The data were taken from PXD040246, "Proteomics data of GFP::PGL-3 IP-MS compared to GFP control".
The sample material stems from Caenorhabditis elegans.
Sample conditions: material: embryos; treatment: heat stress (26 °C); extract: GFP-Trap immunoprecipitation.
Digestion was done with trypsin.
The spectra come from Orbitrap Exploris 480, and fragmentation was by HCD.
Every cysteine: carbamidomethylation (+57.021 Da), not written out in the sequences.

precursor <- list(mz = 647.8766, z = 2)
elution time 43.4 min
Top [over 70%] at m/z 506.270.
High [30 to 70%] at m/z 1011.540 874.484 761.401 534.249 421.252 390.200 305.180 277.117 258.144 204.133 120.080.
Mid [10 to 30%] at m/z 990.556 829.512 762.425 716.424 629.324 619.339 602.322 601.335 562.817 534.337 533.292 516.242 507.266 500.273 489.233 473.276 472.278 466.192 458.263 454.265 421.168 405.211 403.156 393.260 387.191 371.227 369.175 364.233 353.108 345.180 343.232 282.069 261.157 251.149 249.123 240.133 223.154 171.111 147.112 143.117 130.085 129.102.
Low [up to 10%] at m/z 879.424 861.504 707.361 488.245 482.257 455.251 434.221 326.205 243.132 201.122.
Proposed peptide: GIIHLLDVETGK
Probability correct: 90%
Monoisotopic mass: 1293.7293 Da; Cleavages seen: 9 of 11; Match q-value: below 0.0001; Species: Caenorhabditis elegans; Neutral mass: 1293.739 Da; Order not fixed by the main ion series: G1-I2, L6-D7
Peak labels:
129.10 → y1-18
130.09 → y1-17
143.12 → a2
147.11 → y1
171.11 → b2
204.13 → y2
305.18 → y3
364.23 → int IIH
393.26 → a4
421.25 → b4
434.22 → y4
506.27 → y9^2
533.29 → y5
534.34 → b5
562.82 → y10^2
761.40 → y7
874.48 → y8
990.56 → b9
1011.54 → y9